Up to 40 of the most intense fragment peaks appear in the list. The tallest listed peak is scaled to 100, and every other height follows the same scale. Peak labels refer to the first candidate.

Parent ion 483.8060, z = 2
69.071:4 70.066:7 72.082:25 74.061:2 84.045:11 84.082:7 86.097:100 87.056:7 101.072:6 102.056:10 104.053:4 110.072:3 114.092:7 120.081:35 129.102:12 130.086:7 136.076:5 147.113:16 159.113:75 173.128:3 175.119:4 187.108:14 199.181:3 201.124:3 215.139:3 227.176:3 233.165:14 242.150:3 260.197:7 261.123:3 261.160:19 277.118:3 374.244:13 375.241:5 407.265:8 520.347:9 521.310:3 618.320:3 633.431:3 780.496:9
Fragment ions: 147.11 -> y1 +K; 260.20 -> y2 +L; 407.27 -> y3 +F; 520.35 -> y4 +I; 633.43 -> y5 +I; 780.50 -> y6 +F; 187.11 -> b2 +SV; 129.10 -> y1-H2O; 130.09 -> y1-NH3; 159.11 -> a2; 199.18 -> internal-II-CO; 227.18 -> internal-II; 233.17 -> internal-FI-CO; 261.16 -> internal-FI; 374.24 -> internal-FII; 521.31 -> internal-FIIF; 72.08 -> imm(V); 84.08 -> imm(K-NH3); 86.10 -> imm(L/I); 120.08 -> imm(F)
Candidates:
#1 SVFIIFLK	0.99
Monoisotopic mass: 965.5950 Da
Error: +2.5 ppm
Order taken from the database: S1-V2

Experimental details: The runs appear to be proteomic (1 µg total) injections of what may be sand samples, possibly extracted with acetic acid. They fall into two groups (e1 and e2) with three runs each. Proteins were digested with trypsin. Fragmentation method: HCD.